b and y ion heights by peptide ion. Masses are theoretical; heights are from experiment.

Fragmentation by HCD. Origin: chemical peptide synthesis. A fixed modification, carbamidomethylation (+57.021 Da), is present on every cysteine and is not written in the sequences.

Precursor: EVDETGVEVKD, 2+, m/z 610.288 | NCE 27
134.045 6 "y1"
229.118 41 "b2"
262.140 100 "y2"
295.163 1 "y5²⁺"
323.674 1 "y6²⁺"
344.145 8 "b3"
361.208 39 "y3"
374.198 3 "y7²⁺"
438.719 1 "y8²⁺"
473.188 5 "b4"
490.251 45 "y4"
496.233 3 "y9²⁺"
543.769 1 "b10²⁺"
545.767 2 "y10²⁺"
574.235 3 "b5"
589.319 8 "y5"
631.257 8 "b6"
646.341 47 "y6"
730.325 6 "b7"
747.388 42 "y7"
859.368 4 "b8"
876.431 12 "y8"
958.436 2 "b9"
991.458 57 "y9"
1090.526 2 "y10"

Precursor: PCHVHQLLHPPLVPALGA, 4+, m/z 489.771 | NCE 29
147.076 43 "y2"
258.091 1 "b2"
260.160 3 "y3"
316.142 1 "b5²⁺"
380.171 1 "b6²⁺"
395.150 2 "b3"
407.210 1 "b10³⁺"
436.713 1 "b7²⁺"
477.256 12 "b12³⁺"
494.218 4 "b4"
510.278 13 "b13³⁺"
542.629 2 "b14³⁺"
561.785 9 "b9²⁺"
610.311 5 "b10²⁺"
631.277 2 "b5"
658.838 1 "b11²⁺"
715.380 29 "b12²⁺"
759.336 2 "b6"
764.914 100 "b13²⁺"
813.440 3 "b14²⁺"
848.959 30 "b15²⁺"
872.420 2 "b7"
985.504 5 "b8"
1122.562 17 "b9"

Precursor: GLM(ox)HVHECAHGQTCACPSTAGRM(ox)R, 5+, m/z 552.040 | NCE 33
171.113 9 "b2"
175.119 3 "y1"
297.820 6 "y8³⁺"
303.661 2 "y5²⁺"
346.171 3 "b6²⁺"
354.185 2 "y6²⁺"
396.839 2 "b10³⁺"
397.701 7 "y7²⁺"
410.692 2 "b7²⁺"
446.227 100 "y8²⁺"
455.207 3 "b4"
458.533 8 "b12³⁺"
492.215 7 "b13³⁺"
526.242 27 "y9²⁺"
554.276 4 "b5"
561.761 30 "y10²⁺"
569.249 5 "y15³⁺"
594.755 8 "b10²⁺"
623.266 7 "b11²⁺"
641.776 18 "y11²⁺"
646.271 3 "y17³⁺"
683.943 3 "b18³⁺"
687.296 12 "b12²⁺"
689.285 3 "y18³⁺"
691.334 3 "b6"
692.300 19 "y12²⁺"
734.972 10 "y19³⁺"
737.819 7 "b13²⁺"
756.329 4 "y13²⁺"
767.995 6 "y20³⁺"
784.840 5 "y14²⁺"
817.835 10 "b14²⁺"
853.353 6 "b15²⁺"
853.369 6 "y15²⁺"

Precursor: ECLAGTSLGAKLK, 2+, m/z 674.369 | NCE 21
147.113 17 "y1"
260.197 17 "y2"
290.081 64 "b2"
388.292 11 "y3"
403.165 41 "b3"
474.202 30 "b4"
516.350 19 "y5"
529.832 13 "y11²⁺"
531.223 9 "b5"
609.847 31 "y12²⁺"
629.434 8 "y6"
716.466 30 "y7"
817.514 16 "y8"
874.536 99 "y9"
889.408 6 "b9"
945.573 100 "y10"
1058.657 54 "y11"
1201.625 15 "b12"

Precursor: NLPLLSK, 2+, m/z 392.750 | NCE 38
147.113 38 "y1"
228.134 9 "b2"
234.145 100 "y2"
279.186 23 "y5²⁺"
325.187 2 "b3"
347.229 74 "y3"
460.313 37 "y4"
557.366 50 "y5"

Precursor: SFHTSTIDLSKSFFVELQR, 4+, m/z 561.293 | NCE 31
175.119 18 "y1"
208.634 3 "y3²⁺"
235.108 4 "b2"
303.178 22 "y2"
322.690 3 "y5²⁺"
372.167 13 "b3"
396.224 1 "y6²⁺"
416.262 55 "y3"
445.206 4 "b8²⁺"
473.214 13 "b4"
545.304 100 "y4"
560.246 5 "b5"
577.322 5 "y9²⁺"
620.838 15 "y10²⁺"
652.828 4 "b12²⁺"
661.294 19 "b6"
677.380 8 "y11²⁺"
726.362 10 "b13²⁺"
734.893 31 "y12²⁺"
774.378 6 "b7"
791.435 14 "y13²⁺"
791.441 14 "y6"
799.896 9 "b14²⁺"
849.430 1 "b15²⁺"
889.405 16 "b8"
938.509 10 "y7"
1002.489 10 "b9"
1025.542 20 "y8"
1089.521 7 "b10"
1153.636 1 "y9"

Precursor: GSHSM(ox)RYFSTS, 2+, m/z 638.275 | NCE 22
106.050 2 "y1"
207.098 14 "y2"
282.120 20 "b3"
294.130 10 "y3"
369.152 12 "b4"
418.179 7 "b7²⁺"
441.198 7 "y4"
491.714 44 "b8²⁺"
516.187 3 "b5"
535.230 59 "b9²⁺"
566.248 100 "y9²⁺"
585.753 83 "b10²⁺"
604.261 3 "y5"
609.764 6 "y10²⁺"
672.288 5 "b6"
760.362 9 "y6"
835.352 12 "b7"
907.398 15 "y7"
982.420 21 "b8"
994.430 40 "y8"
1069.452 12 "b9"